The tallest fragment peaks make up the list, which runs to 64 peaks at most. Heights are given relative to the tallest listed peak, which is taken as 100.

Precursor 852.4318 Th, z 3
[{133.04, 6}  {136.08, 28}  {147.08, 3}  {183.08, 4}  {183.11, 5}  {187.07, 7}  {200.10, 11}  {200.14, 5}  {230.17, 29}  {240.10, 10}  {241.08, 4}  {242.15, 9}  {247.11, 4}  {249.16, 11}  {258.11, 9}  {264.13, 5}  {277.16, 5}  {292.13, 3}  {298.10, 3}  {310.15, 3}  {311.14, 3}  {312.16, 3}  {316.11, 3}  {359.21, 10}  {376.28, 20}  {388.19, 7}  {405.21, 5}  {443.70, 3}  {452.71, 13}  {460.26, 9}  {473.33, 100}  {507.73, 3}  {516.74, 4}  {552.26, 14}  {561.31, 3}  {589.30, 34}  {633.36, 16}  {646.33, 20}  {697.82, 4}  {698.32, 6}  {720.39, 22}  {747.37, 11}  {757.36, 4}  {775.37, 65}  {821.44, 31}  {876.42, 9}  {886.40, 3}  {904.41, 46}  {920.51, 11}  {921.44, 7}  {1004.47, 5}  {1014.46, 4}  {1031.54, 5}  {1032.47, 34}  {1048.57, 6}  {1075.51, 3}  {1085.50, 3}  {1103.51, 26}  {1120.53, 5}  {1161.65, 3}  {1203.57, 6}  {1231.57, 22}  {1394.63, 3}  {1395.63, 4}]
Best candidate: (+229.16)-ETEGEEQAQYLQVTSC(+57.02)PK(+229.16) (0.99)
Modifications: a TMT 6/10/11-plex tag on the N-terminus, carbamidomethylation on C16 and a TMT 6/10/11-plex tag on K18 | Calculated mass: 2554.2627 Da | Intensity explained: 87% | Cleavages seen: 17 of 17 | Measured neutral mass: 2554.274 Da
Peaks accounted for:
  133.04 Imm-C(cam)
  136.08 Imm-Y
  187.07 int EG
  200.10 int QA
  230.17 tag ion
  240.10 int EQ-H2O
  242.15 int LQ
  249.16 int YL-CO
  258.11 int EQ
  264.13 int QY-CO
  277.16 int YL
  292.13 int QY
  298.10 int EGE-H2O
  316.11 int EGE
  359.21 b1
  376.28 y1
  405.21 int QYL
  460.26 b2
  473.33 y2
  561.31 a3
  589.30 b3
  633.36 y3
  646.33 b4
  720.39 y4
  747.37 a5
  757.36 b5-H2O
  775.37 b5
  821.44 y5
  876.42 a6
  886.40 b6-H2O
  904.41 b6
  920.51 y6
  1004.47 a7
  1014.46 b7-H2O
  1031.54 y7-NH3
  1032.47 b7
  1048.57 y7
  1075.51 a8
  1085.50 b8-H2O
  1103.51 b8
  1161.65 y8
  1203.57 a9
  1231.57 b9
  1394.63 b10
  1395.63 b10 isotope

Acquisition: The origin of the sample is Mus musculus. Sample conditions: material: spinal cord, Triton X-100 insoluble fraction; extract: 0.5% Triton X-100 insoluble fraction. Digestion of the proteins employed trypsin. Spectra from Orbitrap Fusion Lumos.